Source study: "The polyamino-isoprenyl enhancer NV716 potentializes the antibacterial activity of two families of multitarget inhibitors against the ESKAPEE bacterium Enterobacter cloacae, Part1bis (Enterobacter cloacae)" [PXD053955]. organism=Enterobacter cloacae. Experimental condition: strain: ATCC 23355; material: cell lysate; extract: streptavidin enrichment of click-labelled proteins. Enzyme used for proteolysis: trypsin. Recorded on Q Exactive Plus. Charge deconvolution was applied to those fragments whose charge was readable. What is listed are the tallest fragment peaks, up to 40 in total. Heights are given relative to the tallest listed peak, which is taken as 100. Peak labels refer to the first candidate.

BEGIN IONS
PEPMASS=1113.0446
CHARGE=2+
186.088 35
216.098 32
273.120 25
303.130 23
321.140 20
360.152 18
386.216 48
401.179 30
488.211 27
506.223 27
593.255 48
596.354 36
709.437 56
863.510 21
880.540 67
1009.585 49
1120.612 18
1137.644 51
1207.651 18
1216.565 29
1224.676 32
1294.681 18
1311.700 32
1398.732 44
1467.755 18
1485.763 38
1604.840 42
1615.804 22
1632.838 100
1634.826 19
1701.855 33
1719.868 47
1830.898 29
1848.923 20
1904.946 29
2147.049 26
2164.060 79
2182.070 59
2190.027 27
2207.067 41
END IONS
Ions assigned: internal QG (186.088), internal QS (216.098), internal SQG (273.120), y3-18 (303.130), y3 (321.140), y4-18 (360.152), b3 (386.216), internal SQGQ (401.179), y5-18 (488.211), y5 (506.223), y6 (593.255), b5 (596.354), b6 (709.437), b7-17 (863.510), b7 (880.540), b8 (1009.585), b9-17 (1120.612), b9 (1137.644), b10-17 (1207.651), b10 (1224.676), b11-17 (1294.681), b11 (1311.700), b12 (1398.732), b13-18 (1467.755), b13 (1485.763), a14 (1604.840), b14-17 (1615.804), b14 (1632.838), b15-18 (1701.855), b15 (1719.868), b16-17 (1830.898), b17 (1904.946)
Leading candidate: QTRPILK(carb)EQSSSSFSQGQSS (0.90)
Modified residues: carbamylation on K7
Explained intensity: 79%
Bonds covered: 13 of 19
Protein's organism: Homo sapiens